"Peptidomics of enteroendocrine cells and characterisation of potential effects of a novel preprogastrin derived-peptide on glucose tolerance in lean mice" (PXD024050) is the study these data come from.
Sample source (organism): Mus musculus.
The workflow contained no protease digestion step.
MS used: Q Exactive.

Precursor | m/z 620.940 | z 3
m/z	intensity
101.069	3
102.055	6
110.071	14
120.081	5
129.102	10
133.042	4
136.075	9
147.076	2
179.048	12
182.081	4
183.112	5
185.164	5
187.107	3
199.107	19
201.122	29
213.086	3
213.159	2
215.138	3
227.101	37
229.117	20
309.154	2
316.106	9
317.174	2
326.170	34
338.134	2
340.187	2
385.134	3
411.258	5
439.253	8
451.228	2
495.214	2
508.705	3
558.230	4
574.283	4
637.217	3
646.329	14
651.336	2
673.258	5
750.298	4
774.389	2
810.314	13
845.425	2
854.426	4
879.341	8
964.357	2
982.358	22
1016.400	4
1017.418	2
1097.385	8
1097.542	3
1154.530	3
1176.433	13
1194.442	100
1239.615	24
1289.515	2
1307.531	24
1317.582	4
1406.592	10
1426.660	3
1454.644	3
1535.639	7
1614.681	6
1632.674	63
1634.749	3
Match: VEPEVLPDGDHDLEHC[Carbamidomethyl] - 0.99
PTMs: carbamidomethylation on C16
Theoretical neutral mass: 1859.7996 Da
Intensity explained: 77%
Cleavages seen: 12 of 15
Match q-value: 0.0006
Measured neutral mass: 1859.798 Da
Residues the ladder does not order: V1-E2, G9-D10, L13-E14
Annotation: 102.055 immonium E, 110.071 immonium H, 133.042 immonium C(cam), 179.048 y1, 185.164 VL-CO internal, 199.107 EP-CO internal, 201.122 a2, 213.086 PD internal, 213.159 VL internal, 227.101 EP internal, 229.117 b2, 316.106 y2, 326.170 b3, 385.134 PDGD internal, 439.253 PEVL internal, 495.214 HDLE internal, 558.230 y4, 637.217 PDGDHD internal, 651.336 PEVLPD internal, 673.258 y5, 810.314 y6, 964.357 y8-H2O, 982.358 y8, 1097.385 y9, 1176.433 y10-H2O, 1194.442 y10, 1289.515 y11-H2O, 1307.531 y11, 1406.592 y12, 1535.639 y13, 1614.681 y14-H2O, 1632.674 y14